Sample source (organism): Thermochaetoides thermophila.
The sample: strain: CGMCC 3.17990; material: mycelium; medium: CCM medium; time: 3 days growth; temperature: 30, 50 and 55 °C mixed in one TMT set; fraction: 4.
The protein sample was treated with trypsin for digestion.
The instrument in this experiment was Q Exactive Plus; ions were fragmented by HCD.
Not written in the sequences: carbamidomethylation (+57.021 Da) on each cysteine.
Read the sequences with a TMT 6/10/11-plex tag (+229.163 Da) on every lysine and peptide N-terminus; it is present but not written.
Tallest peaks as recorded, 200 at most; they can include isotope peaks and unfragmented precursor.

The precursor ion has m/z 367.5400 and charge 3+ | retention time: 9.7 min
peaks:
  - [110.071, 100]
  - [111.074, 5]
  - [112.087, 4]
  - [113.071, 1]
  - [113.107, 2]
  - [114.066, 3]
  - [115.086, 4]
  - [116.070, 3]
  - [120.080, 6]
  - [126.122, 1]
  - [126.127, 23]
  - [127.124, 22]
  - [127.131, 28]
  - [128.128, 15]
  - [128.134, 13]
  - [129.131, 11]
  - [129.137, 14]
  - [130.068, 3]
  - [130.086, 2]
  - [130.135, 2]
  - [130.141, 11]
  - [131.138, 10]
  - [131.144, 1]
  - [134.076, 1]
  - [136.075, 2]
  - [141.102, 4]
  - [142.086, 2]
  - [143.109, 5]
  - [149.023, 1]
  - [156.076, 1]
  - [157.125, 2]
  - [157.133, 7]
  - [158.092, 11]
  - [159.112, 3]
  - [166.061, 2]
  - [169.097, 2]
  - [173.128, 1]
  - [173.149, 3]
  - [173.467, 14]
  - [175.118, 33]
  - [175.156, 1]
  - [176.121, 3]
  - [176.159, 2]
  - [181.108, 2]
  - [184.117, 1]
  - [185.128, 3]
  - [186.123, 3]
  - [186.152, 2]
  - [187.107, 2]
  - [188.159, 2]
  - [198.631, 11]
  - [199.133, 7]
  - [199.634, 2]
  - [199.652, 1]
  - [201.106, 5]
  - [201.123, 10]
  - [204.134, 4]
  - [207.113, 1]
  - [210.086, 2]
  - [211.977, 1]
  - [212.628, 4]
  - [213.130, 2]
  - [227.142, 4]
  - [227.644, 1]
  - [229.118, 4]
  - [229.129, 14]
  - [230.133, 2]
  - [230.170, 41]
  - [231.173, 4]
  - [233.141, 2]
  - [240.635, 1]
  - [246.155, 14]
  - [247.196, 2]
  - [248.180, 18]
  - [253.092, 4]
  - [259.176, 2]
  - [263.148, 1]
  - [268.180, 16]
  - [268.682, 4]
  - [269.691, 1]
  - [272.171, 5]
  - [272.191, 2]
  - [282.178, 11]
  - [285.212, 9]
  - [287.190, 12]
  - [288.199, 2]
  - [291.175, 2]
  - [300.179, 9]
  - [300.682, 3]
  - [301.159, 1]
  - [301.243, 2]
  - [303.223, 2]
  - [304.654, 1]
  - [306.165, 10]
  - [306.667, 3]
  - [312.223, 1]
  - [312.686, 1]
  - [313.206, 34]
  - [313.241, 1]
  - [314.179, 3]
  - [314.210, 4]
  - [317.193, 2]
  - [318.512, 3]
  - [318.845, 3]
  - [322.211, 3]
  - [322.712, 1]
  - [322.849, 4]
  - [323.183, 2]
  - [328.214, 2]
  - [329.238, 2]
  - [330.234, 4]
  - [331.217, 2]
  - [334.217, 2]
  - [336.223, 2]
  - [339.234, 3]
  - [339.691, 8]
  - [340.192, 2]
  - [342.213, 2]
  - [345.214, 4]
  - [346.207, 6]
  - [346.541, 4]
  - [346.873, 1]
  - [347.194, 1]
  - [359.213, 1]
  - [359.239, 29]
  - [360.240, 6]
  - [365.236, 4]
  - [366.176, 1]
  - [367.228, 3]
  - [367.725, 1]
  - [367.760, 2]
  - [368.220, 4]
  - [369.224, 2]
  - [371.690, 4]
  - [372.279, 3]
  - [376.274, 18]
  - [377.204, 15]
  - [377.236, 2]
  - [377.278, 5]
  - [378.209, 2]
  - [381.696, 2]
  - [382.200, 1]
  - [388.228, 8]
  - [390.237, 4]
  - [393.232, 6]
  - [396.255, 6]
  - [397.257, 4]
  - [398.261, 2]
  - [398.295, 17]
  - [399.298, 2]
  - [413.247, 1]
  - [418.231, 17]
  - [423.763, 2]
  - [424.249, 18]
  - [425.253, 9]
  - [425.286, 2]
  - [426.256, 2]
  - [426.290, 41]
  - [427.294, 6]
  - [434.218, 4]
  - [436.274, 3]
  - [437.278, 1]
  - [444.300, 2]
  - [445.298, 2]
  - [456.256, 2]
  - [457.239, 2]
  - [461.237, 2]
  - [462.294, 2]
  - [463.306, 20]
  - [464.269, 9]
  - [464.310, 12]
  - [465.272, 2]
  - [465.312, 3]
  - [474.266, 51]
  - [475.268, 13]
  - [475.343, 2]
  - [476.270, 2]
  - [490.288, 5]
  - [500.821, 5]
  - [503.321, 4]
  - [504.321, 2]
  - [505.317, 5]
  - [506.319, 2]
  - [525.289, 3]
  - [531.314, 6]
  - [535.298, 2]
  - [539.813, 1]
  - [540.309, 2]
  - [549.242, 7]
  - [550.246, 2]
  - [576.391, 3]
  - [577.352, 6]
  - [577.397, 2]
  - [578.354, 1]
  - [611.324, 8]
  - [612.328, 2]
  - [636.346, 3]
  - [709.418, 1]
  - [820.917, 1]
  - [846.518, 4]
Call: M[Oxidation]LHDIAR (confident)
Calculated mass: 1099.6011 Da
Error: -2.7 ppm
Protein match: Mitochondrial import inner membrane translocase subunit TIM50 (CTHT_0074700, G0SI68)
Location: 455-461
Organism: Chaetomium thermophilum
Neutral mass: 1099.598 Da
Stretches of unproven order: none
Annotated peaks: 175.118 -> y1 | 246.155 -> y2 | 359.239 -> y3 | 474.266 -> y4 | 611.324 -> y5 | 306.165 -> y5^2 | 377.204 -> b1 | 490.288 -> b2 | 314.179 -> b3^2 | 371.690 -> b4^2 | 158.092 -> y1-17 | 229.129 -> y2-17 | 342.213 -> y3-17 | 456.256 -> y4-18 | 457.239 -> y4-17 | 426.290 -> b2-64 | 462.294 -> a2 | 346.207 -> precursor-64^3 | 366.176 -> internal LHD | 110.071 -> immonium H | 112.087 -> immonium R-17 | 230.170 -> whole tag | 126.122 -> tag reporter | 126.127 -> tag reporter | 127.124 -> tag reporter | 127.131 -> tag reporter | 128.128 -> tag reporter | 128.134 -> tag reporter | 129.131 -> tag reporter | 129.137 -> tag reporter | 130.135 -> tag reporter | 130.141 -> tag reporter | 131.138 -> tag reporter | 131.144 -> tag reporter | 111.074 -> immonium H 13C | 176.121 -> y1 13C | 230.133 -> y2-17 13C | 231.173 -> whole tag 13C | 306.667 -> y5^2 13C | 346.541 -> precursor-64^3 13C | 346.873 -> precursor-64^3 13C2 | 360.240 -> y3 13C | 378.209 -> b1 13C | 427.294 -> b2-64 13C | 475.268 -> y4 13C | 476.270 -> y4 13C2 | 612.328 -> y5 13C
Further peaks fit a co-eluting peptide: YAIHAAAR, 3+, precursor 367.88. Ions: 317.193 -> y3 | 388.228 -> y4 | 464.269 -> b2 | 525.289 -> y5 | 577.352 -> b3